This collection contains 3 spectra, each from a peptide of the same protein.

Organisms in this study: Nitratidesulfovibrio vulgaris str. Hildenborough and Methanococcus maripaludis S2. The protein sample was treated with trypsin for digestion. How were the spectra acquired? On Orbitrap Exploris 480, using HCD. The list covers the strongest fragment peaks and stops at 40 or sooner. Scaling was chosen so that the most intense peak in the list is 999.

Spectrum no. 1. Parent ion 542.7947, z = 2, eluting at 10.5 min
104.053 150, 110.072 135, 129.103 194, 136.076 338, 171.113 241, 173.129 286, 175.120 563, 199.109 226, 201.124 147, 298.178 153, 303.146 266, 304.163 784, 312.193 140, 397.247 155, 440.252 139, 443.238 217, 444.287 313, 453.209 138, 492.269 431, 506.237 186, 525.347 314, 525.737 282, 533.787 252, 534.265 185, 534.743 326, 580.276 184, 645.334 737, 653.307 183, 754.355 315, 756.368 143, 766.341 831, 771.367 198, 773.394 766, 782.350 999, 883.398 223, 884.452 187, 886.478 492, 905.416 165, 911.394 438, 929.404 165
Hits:
1) TPLQTTGPNR (high, 99%)
Peak annotations:
104.053 150 [?], 110.072 135 [?], 129.103 194 [?], 136.076 338 [?], 171.113 241 [a2+], 173.129 286 [?], 175.120 563 [y1+], 199.109 226 [b2+], 201.124 147 [?], 298.178 153 [?], 303.146 266 [?], 304.163 784 [?], 312.193 140 [b3+], 397.247 155 [?], 440.252 139 [b4+], 443.238 217 [y4+], 444.287 313 [?], 453.209 138 [?], 492.269 431 [y9++], 506.237 186 [?], 525.347 314 [?], 525.737 282 [?], 533.787 252 [parent-H2O++], 534.265 185 [?], 534.743 326 [?], 580.276 184 [?], 645.334 737 [y6+], 653.307 183 [?], 754.355 315 [?], 756.368 143 [y7-NH3+], 766.341 831 [?], 771.367 198 [?], 773.394 766 [y7+], 782.350 999 [?], 883.398 223 [?], 884.452 187 [?], 886.478 492 [y8+], 905.416 165 [?], 911.394 438 [?], 929.404 165 [?]
Another precursor seems to contribute: YRGEFEER/2 at m/z 543.26, with 304.163: y2+; 506.237: b4+; 580.276: y4+; 653.307: b5+; 766.341: y6+; 782.350: b6+; 911.394: b7+

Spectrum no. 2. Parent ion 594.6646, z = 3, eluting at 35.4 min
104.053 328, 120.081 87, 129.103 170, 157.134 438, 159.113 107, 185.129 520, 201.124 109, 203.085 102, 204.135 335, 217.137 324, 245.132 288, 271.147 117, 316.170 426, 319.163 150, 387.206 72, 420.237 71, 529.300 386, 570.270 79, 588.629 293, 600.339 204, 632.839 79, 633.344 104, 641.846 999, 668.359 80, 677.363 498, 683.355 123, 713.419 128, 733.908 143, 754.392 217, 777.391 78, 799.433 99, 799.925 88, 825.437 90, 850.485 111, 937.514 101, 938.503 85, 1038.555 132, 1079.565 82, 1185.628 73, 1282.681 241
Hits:
1) LAMLAPFTSHLAPIDGK (high, 99%)
Peak annotations:
104.053 328 [imm. M], 120.081 87 [imm. F], 129.103 170 [y1-H2O+], 157.134 438 [a2+], 159.113 107 [?], 185.129 520 [b2+], 201.124 109 [?], 203.085 102 [internal AM], 204.135 335 [y2+], 217.137 324 [internal ML-CO], 245.132 288 [internal ML], 271.147 117 [?], 316.170 426 [b3+], 319.163 150 [y3+], 387.206 72 [internal AMLA], 420.237 71 [?], 529.300 386 [y5+], 570.270 79 [internal PFTSH], 588.629 293 [?], 600.339 204 [y6+], 632.839 79 [y12-H2O++], 633.344 104 [y12-H2O++ M+1], 641.846 999 [y12++], 668.359 80 [y13-H2O++], 677.363 498 [y13++], 683.355 123 [internal PFTSHL], 713.419 128 [y7+], 733.908 143 [y14++], 754.392 217 [?], 777.391 78 [?], 799.433 99 [y15++], 799.925 88 [?], 825.437 90 [?], 850.485 111 [y8+], 937.514 101 [y9+], 938.503 85 [?], 1038.555 132 [y10+], 1079.565 82 [?], 1185.628 73 [y11+], 1282.681 241 [y12+]

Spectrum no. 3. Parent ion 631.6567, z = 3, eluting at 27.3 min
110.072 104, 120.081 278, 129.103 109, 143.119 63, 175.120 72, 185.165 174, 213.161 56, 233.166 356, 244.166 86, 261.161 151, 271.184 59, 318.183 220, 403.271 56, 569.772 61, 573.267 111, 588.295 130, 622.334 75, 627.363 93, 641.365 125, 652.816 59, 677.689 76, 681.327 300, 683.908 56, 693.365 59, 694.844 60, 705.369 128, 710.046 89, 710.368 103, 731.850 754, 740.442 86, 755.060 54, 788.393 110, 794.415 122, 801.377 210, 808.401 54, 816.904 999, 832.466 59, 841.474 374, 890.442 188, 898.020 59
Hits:
1) LFGITGEGNIADESTGRR (high, 99%)
Peak annotations:
110.072 104 [?], 120.081 278 [imm. F], 129.103 109 [?], 143.119 63 [?], 175.120 72 [y1+], 185.165 174 [?], 213.161 56 [?], 233.166 356 [a2+], 244.166 86 [?], 261.161 151 [b2+], 271.184 59 [?], 318.183 220 [b3+], 403.271 56 [?], 569.772 61 [?], 573.267 111 [?], 588.295 130 [y11++], 622.334 75 [?], 627.363 93 [?], 641.365 125 [?], 652.816 59 [y12++], 677.689 76 [?], 681.327 300 [y13++], 683.908 56 [?], 693.365 59 [?], 694.844 60 [?], 705.369 128 [y6+], 710.046 89 [?], 710.368 103 [?], 731.850 754 [y14++], 740.442 86 [?], 755.060 54 [?], 788.393 110 [y15++], 794.415 122 [?], 801.377 210 [?], 808.401 54 [?], 816.904 999 [y16++], 832.466 59 [?], 841.474 374 [?], 890.442 188 [y17++], 898.020 59 [?]

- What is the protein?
  Spermatogenesis-associated protein 20-like TRX domain-containing protein (DVU_0725, Q72E54, Nitratidesulfovibrio vulgaris).

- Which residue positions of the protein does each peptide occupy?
  TPLQTTGPNR (6-15), LFGITGEGNIADESTGRR (369-386), LAMLAPFTSHLAPIDGK (668-684).

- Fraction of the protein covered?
  Sequence coverage is 6% (45 of 715 residues).